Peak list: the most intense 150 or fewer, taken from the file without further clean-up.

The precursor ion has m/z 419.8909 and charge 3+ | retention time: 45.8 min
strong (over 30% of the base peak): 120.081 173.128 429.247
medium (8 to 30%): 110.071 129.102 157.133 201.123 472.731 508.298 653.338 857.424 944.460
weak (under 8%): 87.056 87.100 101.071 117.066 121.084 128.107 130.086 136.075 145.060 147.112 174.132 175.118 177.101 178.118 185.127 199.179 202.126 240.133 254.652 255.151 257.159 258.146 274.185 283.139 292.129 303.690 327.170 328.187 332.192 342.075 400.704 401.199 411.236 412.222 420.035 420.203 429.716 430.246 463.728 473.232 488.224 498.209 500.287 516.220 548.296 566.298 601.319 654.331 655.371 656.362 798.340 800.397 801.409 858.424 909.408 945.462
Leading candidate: SLISGFSHPGQK - almost certain, 99%
Formula: C56H88N16O17
Theoretical neutral mass: 1256.6513 Da
Share of listed intensity explained: 72%
Bonds covered: 9 of 11
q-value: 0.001
From protein: Aminopeptidase N (RAM_34975, A0A9R0P384)
Taxon: Amycolatopsis mediterranei
Fragment matches:
- imm. Q, 101.071
- imm. H, 110.071
- int(SG-CO), 117.066
- imm. F, 120.081
- imm. F isotope, 121.084
- y1-H2O, 129.102
- y1-NH3, 130.086
- int(SG), 145.060
- y1, 147.112
- a2, 173.128
- a2 isotope, 174.132
- b2, 201.123
- b2 isotope, 202.126
- y2-H2O, 257.159
- y2-NH3, 258.146
- int(PGQ), 283.139
- int(SGF), 292.129
- y6^2+, 327.170
- y3, 332.192
- y7^2+, 400.704
- y4-H2O, 411.236
- y4-NH3, 412.222
- y4, 429.247
- y9-H2O^2+, 463.728
- y9^2+, 472.731
- y9^2+ isotope, 473.232
- y5, 566.298
- y6, 653.338
- y7, 800.397
- y8, 857.424
- y8 isotope, 858.424
- y9, 944.460
- y9 isotope, 945.462

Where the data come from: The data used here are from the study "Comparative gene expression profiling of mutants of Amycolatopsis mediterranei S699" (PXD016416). Species of origin: Amycolatopsis mediterranei S699. Conditions of this sample: material: cells. Protease for the digest: trypsin. The peptides were measured on Q Exactive.